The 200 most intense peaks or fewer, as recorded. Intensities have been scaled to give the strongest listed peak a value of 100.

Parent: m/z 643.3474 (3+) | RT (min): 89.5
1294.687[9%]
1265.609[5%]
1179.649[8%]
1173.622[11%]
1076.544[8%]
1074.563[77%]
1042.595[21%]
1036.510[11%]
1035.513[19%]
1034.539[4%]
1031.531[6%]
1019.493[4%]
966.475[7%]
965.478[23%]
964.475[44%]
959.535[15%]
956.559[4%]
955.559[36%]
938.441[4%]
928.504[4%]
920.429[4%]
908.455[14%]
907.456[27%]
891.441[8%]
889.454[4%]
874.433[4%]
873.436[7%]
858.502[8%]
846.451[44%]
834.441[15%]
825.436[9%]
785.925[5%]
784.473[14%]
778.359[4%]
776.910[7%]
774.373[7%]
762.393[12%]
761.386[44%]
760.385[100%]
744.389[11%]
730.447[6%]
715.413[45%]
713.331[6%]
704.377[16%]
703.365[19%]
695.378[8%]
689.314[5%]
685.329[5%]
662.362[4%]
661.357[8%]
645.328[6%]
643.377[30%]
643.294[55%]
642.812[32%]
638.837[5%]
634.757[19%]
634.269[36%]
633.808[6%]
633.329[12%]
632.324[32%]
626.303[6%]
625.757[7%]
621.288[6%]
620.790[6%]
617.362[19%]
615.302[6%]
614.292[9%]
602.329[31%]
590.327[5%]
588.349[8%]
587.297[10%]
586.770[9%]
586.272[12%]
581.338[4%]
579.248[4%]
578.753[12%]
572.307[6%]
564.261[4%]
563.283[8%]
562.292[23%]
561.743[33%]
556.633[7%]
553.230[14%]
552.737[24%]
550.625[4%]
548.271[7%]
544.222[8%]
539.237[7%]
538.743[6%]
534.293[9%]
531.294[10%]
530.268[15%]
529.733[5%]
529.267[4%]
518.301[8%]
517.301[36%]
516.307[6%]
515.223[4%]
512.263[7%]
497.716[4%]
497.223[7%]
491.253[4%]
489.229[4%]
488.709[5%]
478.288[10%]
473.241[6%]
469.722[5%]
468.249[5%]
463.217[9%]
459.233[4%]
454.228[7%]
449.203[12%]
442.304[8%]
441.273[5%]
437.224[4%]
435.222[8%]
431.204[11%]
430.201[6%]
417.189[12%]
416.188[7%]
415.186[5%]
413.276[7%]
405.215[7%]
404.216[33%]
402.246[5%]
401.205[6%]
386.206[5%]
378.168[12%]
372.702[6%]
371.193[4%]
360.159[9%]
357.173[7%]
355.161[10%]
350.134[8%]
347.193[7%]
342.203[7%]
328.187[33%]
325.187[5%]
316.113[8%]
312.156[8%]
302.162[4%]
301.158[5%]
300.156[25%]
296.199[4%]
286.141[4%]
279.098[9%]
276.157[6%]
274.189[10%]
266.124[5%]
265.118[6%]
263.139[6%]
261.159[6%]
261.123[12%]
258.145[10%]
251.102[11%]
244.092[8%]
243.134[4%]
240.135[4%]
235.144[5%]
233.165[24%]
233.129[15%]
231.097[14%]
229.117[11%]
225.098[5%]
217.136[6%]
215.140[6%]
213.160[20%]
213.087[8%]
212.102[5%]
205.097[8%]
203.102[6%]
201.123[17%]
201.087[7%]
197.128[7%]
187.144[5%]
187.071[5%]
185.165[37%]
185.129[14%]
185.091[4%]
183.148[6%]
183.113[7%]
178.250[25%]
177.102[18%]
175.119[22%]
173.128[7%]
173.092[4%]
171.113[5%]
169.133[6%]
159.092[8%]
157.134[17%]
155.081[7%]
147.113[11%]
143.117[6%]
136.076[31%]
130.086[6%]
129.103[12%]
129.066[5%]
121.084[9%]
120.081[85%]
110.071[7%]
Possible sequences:
  LFPYIN[Deamidated]HSPGAITLEVR: 0.95
Modified residues: deamidation on N6 | Calculated monoisotopic mass: 1927.0203 Da | Error: +0.0 ppm | Matched intensity: 17% | Bonds covered: 13 of 16 | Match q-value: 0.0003 | Protein match: Xylose import ATP-binding protein XylG (xylG, Q2RGX2) | Protein positions: 247-263 | Species: Moorella thermoacetica | Measured neutral mass: 1927.020 Da | Residues whose order the peaks leave open: L1-F2, G10-A11, L14-E15
Assignments: immonium F (120.081), y9 (955.559), immonium Y (136.076), a2 (233.165), y1 (175.119), y10 (1042.595), y5 (617.362), y13²⁺ (704.377), y15²⁺ (834.441), y7-NH3 (784.473), y2 (274.189), y9²⁺ (478.288), y15-H2O²⁺ (825.436), y12 (1294.687), immonium F M+1 (121.084), y11 (1179.649), y13-H2O²⁺ (695.378), y8 (858.502), b7-NH3²⁺ (435.222), immonium H (110.071), y15³⁺ (556.633), y14-H2O²⁺ (776.910), y4 (516.307), b2 (261.159), y6 (730.447), y12-H2O²⁺ (638.837), y3-NH3 (386.206), y14²⁺ (785.925), y11²⁺ (590.327), y9 M+1 (956.559)

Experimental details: The sample under study is from Moorella thermoacetica ATCC 39073. Digest: trypsin. MS2 spectra: HCD, acquired on Orbitrap Fusion Lumos.